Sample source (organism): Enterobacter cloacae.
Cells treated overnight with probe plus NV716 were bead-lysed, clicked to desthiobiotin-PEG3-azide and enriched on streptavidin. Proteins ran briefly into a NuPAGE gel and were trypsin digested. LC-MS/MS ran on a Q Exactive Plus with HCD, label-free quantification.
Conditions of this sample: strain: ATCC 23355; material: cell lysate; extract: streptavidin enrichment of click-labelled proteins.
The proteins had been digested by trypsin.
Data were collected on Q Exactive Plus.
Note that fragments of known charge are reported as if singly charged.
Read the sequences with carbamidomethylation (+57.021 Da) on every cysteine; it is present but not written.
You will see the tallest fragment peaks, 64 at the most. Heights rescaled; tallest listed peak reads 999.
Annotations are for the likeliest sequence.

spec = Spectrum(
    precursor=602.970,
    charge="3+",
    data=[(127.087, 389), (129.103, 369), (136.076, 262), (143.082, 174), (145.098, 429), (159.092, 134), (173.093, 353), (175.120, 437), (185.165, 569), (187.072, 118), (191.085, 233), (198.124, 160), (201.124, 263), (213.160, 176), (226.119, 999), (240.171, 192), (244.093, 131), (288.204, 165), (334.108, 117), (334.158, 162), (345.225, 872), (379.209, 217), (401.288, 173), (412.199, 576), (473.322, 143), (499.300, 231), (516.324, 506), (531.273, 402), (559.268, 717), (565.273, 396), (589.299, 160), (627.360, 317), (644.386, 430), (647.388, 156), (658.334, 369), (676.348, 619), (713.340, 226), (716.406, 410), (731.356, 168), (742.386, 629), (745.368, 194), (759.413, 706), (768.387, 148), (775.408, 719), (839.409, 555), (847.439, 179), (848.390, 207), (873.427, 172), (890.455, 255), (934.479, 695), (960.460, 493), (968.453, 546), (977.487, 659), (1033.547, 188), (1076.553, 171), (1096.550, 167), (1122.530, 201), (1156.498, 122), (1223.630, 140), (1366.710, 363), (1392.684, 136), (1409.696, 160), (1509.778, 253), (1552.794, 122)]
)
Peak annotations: nothing assigned
Rank 1: no reliable match